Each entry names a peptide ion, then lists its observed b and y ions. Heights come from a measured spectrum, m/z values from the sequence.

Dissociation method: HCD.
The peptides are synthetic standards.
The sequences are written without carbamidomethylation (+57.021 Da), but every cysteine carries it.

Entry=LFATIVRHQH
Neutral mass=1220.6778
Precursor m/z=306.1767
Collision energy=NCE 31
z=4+
#Peak m/z|Rel. Int.|label
156.077|999|y1
261.160|169|b2
284.135|41|y2
332.197|62|b3
338.686|181|y5++
395.228|164|y6++
421.194|54|y3
445.751|115|y7++
481.270|80|y8++
577.295|101|y4
676.364|265|y5
789.448|87|y6
$$$$

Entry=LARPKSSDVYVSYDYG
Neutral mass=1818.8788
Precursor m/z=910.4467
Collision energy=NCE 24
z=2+
#Peak m/z|Rel. Int.|label
239.103|90|y2
341.230|64|b3
354.130|60|y3
517.193|51|y4
559.304|66|b10++
566.377|37|b5
604.225|85|y5
608.838|172|b11++
652.354|100|b12++
703.293|39|y6
733.886|114|b13++
791.399|999|b14++
855.468|52|b8
866.357|54|y7
872.931|288|b15++
954.537|129|b9
1117.600|127|b10
1216.668|263|b11
1303.700|112|b12
1581.791|63|b14
$$$$

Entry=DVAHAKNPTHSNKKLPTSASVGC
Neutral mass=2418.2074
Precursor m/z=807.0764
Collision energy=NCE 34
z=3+
#Peak m/z|Rel. Int.|label
179.048|999|y1
215.103|216|b2
236.070|925|y2
286.140|70|b3
335.138|155|y3
423.199|376|b4
494.236|474|b5
536.270|112|b10++
579.786|69|b11++
622.331|97|b6
636.808|60|b12++
700.855|67|b13++
736.374|151|b7
743.378|56|y14++
764.903|85|b14++
778.340|181|y8
821.445|146|b15++
934.474|55|b9
964.011|79|b18++
999.015|64|y19++
999.529|66|b19++
1043.045|66|b20++
$$$$

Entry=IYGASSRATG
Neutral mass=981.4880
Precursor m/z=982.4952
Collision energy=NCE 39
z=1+
#Peak m/z|Rel. Int.|label
177.087|50|y2
277.155|442|b2
334.176|999|b3
404.225|120|y4
405.213|94|b4
491.257|153|y5
578.289|105|y6
649.326|86|y7
706.348|88|y8
735.378|431|b7
869.411|62|y9
$$$$

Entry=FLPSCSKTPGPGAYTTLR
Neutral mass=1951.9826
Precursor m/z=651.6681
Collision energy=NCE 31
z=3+
#Peak m/z|Rel. Int.|label
175.119|100|y1
261.160|255|b2
288.203|16|y2
389.251|45|y3
439.740|323|y8++
468.251|35|y9++
490.298|164|y4
516.777|335|y10++
567.301|106|y11++
631.349|40|y12++
653.362|232|y5
674.865|131|y13++
724.399|90|y6
754.880|344|y14++
781.420|184|y7
798.396|563|y15++
846.922|926|y16++
878.473|188|y8
921.450|26|b8
935.495|178|y9
1032.547|999|y10
1133.595|263|y11
1261.690|28|y12
1348.722|30|y13
$$$$

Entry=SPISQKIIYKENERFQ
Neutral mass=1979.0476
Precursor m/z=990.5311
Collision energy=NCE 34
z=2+
#Peak m/z|Rel. Int.|label
147.076|31|y1
185.092|320|b2
294.145|24|y2
298.176|270|b3
385.208|166|b4
450.246|170|y3
513.267|161|b5
579.289|52|y4
641.362|206|b6
693.331|173|y5
734.401|70|y11++
754.446|261|b7
798.431|22|y12++
822.374|262|y6
841.947|168|y13++
843.962|44|b14++
867.530|119|b8
898.489|30|y14++
917.497|36|b15++
947.015|80|y15++
950.469|371|y7
1030.593|43|b9
1113.532|818|y8
1226.616|999|y9
1287.731|22|b11
1339.700|835|y10
1467.795|435|y11
1595.854|130|y12
1682.886|271|y13
1795.970|64|y14
$$$$

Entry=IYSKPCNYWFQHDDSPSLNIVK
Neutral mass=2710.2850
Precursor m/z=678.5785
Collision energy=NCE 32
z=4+
#Peak m/z|Rel. Int.|label
147.113|461|y1
246.181|405|y2
277.155|273|b2
359.265|65|y3
385.742|62|y7++
473.308|115|y4
612.815|309|y11++
740.677|525|y18+++
750.378|278|y13++
770.477|247|y7
783.376|174|y19+++
812.386|386|y20+++
843.418|241|y14++
857.509|285|y8
863.408|87|b7
866.741|536|y21+++
924.949|78|y15++
972.536|167|y9
981.971|111|y16++
1063.457|100|b17++
1087.563|258|y10
1110.513|999|y18++
1224.622|203|y11
1499.749|81|y13
$$$$

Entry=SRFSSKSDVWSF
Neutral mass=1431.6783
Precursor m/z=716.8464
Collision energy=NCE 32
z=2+
#Peak m/z|Rel. Int.|label
166.086|177|y1
244.140|60|b2
253.118|224|y2
390.704|28|b7++
391.209|45|b3
439.198|146|y3
448.217|295|b8++
478.230|70|y8++
478.241|70|b4
497.751|180|b9++
565.273|111|b5
590.791|256|b10++
634.307|371|b11++
693.368|198|b6
780.400|82|b7
895.427|999|b8
994.495|505|b9
1180.575|139|b10
1267.607|20|b11
$$$$

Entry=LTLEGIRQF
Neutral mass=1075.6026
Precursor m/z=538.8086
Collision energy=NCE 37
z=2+
#Peak m/z|Rel. Int.|label
166.086|65|y1
215.139|453|b2
294.145|30|y2
328.223|16|b3
450.246|136|y3
457.266|9|b4
514.287|10|b5
563.330|79|y4
620.352|999|y5
749.394|943|y6
783.472|17|b7
862.478|919|y7
963.526|394|y8
$$$$